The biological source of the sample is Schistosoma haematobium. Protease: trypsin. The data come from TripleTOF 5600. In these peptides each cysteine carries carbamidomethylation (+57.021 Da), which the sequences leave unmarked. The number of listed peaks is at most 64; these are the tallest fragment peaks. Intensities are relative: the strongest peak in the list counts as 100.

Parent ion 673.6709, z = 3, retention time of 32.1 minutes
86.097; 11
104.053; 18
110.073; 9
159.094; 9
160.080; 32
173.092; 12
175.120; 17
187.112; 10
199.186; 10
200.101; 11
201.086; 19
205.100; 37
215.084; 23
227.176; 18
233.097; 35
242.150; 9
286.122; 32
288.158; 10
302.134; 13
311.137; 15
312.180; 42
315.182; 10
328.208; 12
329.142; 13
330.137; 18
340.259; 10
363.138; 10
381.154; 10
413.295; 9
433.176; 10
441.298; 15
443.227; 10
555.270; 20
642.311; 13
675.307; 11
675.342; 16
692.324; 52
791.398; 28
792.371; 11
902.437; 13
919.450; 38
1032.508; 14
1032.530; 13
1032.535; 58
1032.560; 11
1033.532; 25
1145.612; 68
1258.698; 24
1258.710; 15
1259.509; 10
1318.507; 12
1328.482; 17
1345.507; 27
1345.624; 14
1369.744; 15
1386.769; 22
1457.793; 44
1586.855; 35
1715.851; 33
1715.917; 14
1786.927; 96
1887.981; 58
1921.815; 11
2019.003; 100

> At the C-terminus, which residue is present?
That is arginine (R).

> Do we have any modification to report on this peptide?
No reportable modification.

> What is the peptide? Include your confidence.
MTAEEAQLILQVHNEHR
Match confidence: 0.99
Other candidates: none found

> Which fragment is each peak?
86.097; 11 [L/I immonium]
104.053; 18 [M immonium]
110.073; 9 [H immonium]
159.094; 9 [n/a]
160.080; 32 [n/a]
173.092; 12 [int(TA)]
175.120; 17 [y1]
187.112; 10 [n/a]
199.186; 10 [n/a]
200.101; 11 [n/a]
201.086; 19 [int(AE)]
205.100; 37 [a2]
215.084; 23 [b2-H2O]
227.176; 18 [int(LI)]
233.097; 35 [b2]
242.150; 9 [int(QL)]
286.122; 32 [b3-H2O]
288.158; 10 [n/a]
302.134; 13 [int(TAE)]
311.137; 15 [n/a]
312.180; 42 [y2]
315.182; 10 [n/a]
328.208; 12 [n/a]
329.142; 13 [n/a]
330.137; 18 [n/a]
340.259; 10 [int(LIL)]
363.138; 10 [n/a]
381.154; 10 [int(HNE)]
413.295; 9 [n/a]
433.176; 10 [b4]
441.298; 15 [n/a]
443.227; 10 [n/a]
555.270; 20 [y4]
642.311; 13 [n/a]
675.307; 11 [y5-NH3]
675.342; 16 [n/a]
692.324; 52 [y5]
791.398; 28 [y6]
792.371; 11 [n/a]
902.437; 13 [y7-NH3]
919.450; 38 [y7]
1032.508; 14 [n/a]
1032.530; 13 [n/a]
1032.535; 58 [y8]
1032.560; 11 [n/a]
1033.532; 25 [y8 isotope]
1145.612; 68 [y9]
1258.698; 24 [y10]
1258.710; 15 [n/a]
1259.509; 10 [n/a]
1318.507; 12 [n/a]
1328.482; 17 [n/a]
1345.507; 27 [n/a]
1345.624; 14 [n/a]
1369.744; 15 [y11-NH3]
1386.769; 22 [y11]
1457.793; 44 [y12]
1586.855; 35 [y13]
1715.851; 33 [n/a]
1715.917; 14 [n/a]
1786.927; 96 [y15]
1887.981; 58 [y16]
1921.815; 11 [n/a]
2019.003; 100 [precursor]

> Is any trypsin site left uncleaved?
Zero.

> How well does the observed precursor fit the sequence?
Theoretical m/z 673.6741; mass error -4.7 ppm.

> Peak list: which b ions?
b2 and b4.

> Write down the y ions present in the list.
y1, y2, y4, y5, y6, y7, y8, y9, y10, y11, y12, y13, y15 and y16.